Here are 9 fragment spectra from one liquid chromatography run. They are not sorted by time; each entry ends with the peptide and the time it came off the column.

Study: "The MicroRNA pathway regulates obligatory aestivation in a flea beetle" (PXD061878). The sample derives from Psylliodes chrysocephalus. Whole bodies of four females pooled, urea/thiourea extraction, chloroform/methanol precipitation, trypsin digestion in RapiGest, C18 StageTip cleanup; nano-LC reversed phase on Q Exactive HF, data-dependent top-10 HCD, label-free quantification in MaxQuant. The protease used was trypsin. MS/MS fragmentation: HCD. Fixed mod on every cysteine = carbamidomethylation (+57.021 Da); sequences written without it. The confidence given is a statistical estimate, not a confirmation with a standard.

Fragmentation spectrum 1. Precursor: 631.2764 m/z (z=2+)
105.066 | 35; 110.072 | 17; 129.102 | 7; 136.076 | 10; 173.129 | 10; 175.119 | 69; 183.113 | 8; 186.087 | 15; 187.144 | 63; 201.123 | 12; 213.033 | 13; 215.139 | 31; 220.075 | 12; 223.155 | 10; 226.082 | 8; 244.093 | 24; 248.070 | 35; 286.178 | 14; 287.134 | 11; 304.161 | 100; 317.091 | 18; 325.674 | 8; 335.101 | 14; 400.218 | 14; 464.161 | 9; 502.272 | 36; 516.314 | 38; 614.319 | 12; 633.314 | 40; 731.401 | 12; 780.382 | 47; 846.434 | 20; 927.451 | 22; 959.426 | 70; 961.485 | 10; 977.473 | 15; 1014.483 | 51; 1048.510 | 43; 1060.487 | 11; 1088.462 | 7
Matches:
1. SCSFFMGGNVR (confident)
What each peak is: 175.119 y1, 1014.483 y9, 780.382 y7, 633.314 y6, 502.272 y5, 248.070 b2, 927.451 y8, 317.091 b3-18, 335.101 b3, 220.075 a2, 464.161 b4-18
Recorded at 35.6 min

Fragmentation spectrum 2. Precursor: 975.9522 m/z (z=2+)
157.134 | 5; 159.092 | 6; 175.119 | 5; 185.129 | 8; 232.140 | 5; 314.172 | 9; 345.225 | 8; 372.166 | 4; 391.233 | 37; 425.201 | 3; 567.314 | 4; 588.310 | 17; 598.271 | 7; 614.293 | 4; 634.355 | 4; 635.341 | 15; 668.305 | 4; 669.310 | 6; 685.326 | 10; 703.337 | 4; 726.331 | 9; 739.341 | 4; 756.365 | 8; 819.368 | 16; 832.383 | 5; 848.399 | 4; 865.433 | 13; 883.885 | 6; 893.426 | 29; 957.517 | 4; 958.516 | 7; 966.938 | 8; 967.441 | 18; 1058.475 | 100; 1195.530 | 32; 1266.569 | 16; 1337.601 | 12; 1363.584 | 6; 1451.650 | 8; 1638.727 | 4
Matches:
1. ALEWNAAHPEEDNEIGR (confident)
What each peak is: 1058.475 y9, 1195.530 y10, 893.426 b8, 967.441 prec-17^2, 588.310 y5, 1266.569 y11, 819.368 y14^2, 865.433 a8, 1337.601 y12, 685.326 b6, 726.331 y13^2, 314.172 b3, 185.129 b2, 345.225 y3, 756.365 b7, 966.938 prec-18^2, 1451.650 y13, 598.271 y10^2, 669.310 y12^2, 883.885 y15^2, 1363.584 b12, 159.092 W immonium, 232.140 y2, 157.134 a2, 832.383 y7, 175.119 y1, 614.293 b5, 703.337 y6, 668.305 b6-17, 739.341 b7-17, 372.166 internal WNA
Recorded at 32.1 min

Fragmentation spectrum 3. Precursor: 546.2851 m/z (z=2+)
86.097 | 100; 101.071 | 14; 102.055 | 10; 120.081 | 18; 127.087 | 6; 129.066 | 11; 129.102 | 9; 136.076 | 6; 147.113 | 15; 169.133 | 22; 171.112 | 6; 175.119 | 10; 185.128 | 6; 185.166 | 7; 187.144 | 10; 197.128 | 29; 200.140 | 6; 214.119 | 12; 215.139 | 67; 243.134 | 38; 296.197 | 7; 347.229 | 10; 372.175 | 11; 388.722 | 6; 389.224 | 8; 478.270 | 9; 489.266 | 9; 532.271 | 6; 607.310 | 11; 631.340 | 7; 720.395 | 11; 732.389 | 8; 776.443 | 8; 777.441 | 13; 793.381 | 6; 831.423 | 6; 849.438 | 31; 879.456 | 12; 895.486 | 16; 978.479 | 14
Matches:
1. LEELEMSIK (confident)
What each peak is: 86.097 L/I immonium, 215.139 a2, 243.134 b2, 849.438 y7, 147.113 y1, 978.479 y8, 720.395 y6, 372.175 b3, 607.310 y5, 102.055 E immonium, 347.229 y3, 129.102 y1-18, 478.270 y4, 831.423 y7-18
Recorded at 38.0 min

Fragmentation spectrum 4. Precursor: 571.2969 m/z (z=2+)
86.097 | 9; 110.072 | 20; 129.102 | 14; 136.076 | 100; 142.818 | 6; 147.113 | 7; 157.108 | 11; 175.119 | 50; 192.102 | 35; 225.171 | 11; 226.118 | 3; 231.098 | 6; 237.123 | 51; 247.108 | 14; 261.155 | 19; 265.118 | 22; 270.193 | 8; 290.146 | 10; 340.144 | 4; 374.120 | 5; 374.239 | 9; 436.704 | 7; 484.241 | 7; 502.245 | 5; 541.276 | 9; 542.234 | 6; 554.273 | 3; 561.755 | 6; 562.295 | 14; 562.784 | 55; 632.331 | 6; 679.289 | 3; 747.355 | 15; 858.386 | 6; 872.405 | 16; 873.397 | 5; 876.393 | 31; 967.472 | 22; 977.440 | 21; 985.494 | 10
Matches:
1. RLPFSHNDR (confident)
What each peak is: 562.784 prec-17^2, 175.119 y1, 967.472 b8, 110.072 H immonium, 872.405 y7, 562.295 prec-18^2, 157.108 y1-18, 985.494 y8, 290.146 y2, 86.097 L/I immonium, 270.193 b2, 484.241 b8^2, 436.704 y7^2
Recorded at 16.2 min

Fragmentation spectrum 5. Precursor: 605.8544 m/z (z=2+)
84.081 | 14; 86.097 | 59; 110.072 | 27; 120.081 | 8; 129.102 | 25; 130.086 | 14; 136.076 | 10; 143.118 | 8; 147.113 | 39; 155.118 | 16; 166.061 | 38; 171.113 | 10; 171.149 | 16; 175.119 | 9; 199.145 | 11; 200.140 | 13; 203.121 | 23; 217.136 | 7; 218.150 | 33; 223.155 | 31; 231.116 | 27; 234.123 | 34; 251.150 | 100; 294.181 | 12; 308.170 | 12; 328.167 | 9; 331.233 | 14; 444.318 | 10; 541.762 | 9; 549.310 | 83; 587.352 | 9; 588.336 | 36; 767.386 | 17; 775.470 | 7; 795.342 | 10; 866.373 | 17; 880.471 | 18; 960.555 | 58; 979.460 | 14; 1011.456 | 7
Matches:
1. LHGQMTVLLAK (confident)
What each peak is: 251.150 b2, 549.310 y10^2, 86.097 L/I immonium, 960.555 y9, 147.113 y1, 218.150 y2, 223.155 a2, 110.072 H immonium, 129.102 y1-18, 880.471 b8, 767.386 b7, 331.233 y3, 130.086 y1-17, 84.081 K-17 immonium, 200.140 y2-18, 308.170 b3, 444.318 y4, 775.470 y7
Recorded at 27.5 min

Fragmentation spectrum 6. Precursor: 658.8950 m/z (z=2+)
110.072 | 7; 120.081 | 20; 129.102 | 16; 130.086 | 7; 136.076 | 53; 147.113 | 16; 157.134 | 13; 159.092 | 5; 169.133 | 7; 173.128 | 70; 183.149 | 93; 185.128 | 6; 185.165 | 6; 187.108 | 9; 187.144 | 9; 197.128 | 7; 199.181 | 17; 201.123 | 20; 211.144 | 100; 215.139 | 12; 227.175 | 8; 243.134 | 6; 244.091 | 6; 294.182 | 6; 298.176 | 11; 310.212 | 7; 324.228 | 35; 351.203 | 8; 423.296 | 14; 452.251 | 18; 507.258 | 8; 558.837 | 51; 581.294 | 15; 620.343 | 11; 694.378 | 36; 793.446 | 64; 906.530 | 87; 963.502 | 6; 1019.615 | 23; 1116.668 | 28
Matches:
1. SLPLIVLETGFK (confident)
What each peak is: 211.144 internal LP, 183.149 internal LP-28, 906.530 y8, 173.128 a2, 793.446 y7, 558.837 y10^2, 694.378 y6, 324.228 internal LPL, 1116.668 y10, 1019.615 y9, 201.123 b2, 120.081 F immonium, 452.251 y4, 199.181 internal LI-28, 147.113 y1, 129.102 y1-18, 581.294 y5, 423.296 internal PLIV, 215.139 internal LE-28, 298.176 b3, 351.203 y3, 227.175 internal LI, 130.086 y1-17, 243.134 internal LE, 294.182 y2
Recorded at 72.8 min

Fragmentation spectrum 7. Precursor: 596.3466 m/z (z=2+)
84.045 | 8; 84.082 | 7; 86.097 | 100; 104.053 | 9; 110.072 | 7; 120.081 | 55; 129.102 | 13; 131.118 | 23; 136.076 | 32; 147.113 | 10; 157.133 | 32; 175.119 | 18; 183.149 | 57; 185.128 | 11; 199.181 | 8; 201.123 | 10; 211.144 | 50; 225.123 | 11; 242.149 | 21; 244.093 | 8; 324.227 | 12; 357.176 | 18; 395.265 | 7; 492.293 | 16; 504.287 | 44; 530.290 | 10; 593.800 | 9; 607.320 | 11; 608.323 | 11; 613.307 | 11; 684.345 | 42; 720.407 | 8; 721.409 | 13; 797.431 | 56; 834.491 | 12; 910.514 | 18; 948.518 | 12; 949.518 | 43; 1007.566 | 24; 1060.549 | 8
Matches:
1. ALPLLAQYFR (confident)
What each peak is: 86.097 L/I immonium, 183.149 internal LP-28, 797.431 y6, 120.081 F immonium, 211.144 internal LP, 504.287 y8^2, 684.345 y5, 136.076 Y immonium, 157.133 a2, 1007.566 y8, 910.514 y7, 175.119 y1, 324.227 internal LPL, 613.307 y4, 185.128 b2, 84.045 Q-17 immonium, 395.265 b4
Probably co-isolated: LQDLLDGFIR [z=2] - 242.149 b2, 357.176 b3, 492.293 y4, 607.320 y5, 720.407 y6, 948.518 y8
Recorded at 68.1 min

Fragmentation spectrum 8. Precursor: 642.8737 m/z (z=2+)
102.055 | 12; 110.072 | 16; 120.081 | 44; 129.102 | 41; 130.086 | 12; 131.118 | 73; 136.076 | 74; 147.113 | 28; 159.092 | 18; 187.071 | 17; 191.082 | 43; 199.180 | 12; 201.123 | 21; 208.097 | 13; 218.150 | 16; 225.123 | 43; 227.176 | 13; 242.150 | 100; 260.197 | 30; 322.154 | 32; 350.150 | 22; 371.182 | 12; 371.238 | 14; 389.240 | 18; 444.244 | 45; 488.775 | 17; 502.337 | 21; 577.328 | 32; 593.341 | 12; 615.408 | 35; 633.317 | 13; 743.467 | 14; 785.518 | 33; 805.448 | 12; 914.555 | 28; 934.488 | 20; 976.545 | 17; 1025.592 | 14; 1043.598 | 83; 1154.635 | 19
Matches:
1. LQEEGILLELK (confident)
What each peak is: 242.150 b2, 1043.598 y9, 225.123 b2-17, 129.102 y1-18, 615.408 y5, 785.518 y7, 577.328 y10-18^2, 260.197 y2, 147.113 y1, 914.555 y8, 1154.635 y10-17, 389.240 y3, 187.071 internal EG, 1025.592 y9-18, 227.176 internal IL, 102.055 E immonium, 199.180 internal IL-28, 130.086 y1-17
Recorded at 55.8 min

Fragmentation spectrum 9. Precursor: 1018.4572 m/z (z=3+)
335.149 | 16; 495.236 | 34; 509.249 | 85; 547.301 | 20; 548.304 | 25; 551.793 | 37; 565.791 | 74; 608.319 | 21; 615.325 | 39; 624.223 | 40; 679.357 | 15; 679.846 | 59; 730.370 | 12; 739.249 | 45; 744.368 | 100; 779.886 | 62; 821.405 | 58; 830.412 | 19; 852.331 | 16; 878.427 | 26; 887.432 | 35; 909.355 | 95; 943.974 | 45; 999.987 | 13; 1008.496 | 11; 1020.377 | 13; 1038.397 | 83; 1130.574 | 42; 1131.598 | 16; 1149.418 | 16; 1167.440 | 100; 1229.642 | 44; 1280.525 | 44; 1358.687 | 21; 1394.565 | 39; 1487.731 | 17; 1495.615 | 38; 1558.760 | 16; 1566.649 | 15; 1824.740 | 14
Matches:
1. [-17.0265]-QFVHIASHNIVEEATNLEEGLDCECR (probable)
What each peak is: 744.368 b13^2, 1167.440 y9, 909.355 y7, 509.249 b9^2, 1038.397 y8, 565.791 b10^2, 779.886 b14^2, 679.846 b12^2, 821.405 b15-18^2, 943.974 b17^2, 739.249 y5, 1280.525 y10, 1229.642 b11, 1130.574 b10, 624.223 y4, 615.325 b11^2, 1394.565 y11, 1495.615 y12, 887.432 b16^2, 495.236 b4, 878.427 b16-18^2, 608.319 b5, 1358.687 b12, 830.412 b15^2, 1487.731 b13, 852.331 y6, 1558.760 b14, 335.149 y2, 679.357 b6, 1566.649 y13, 1824.740 y15, 999.987 b18-17^2, 1008.496 b18^2
Recorded at 71.7 min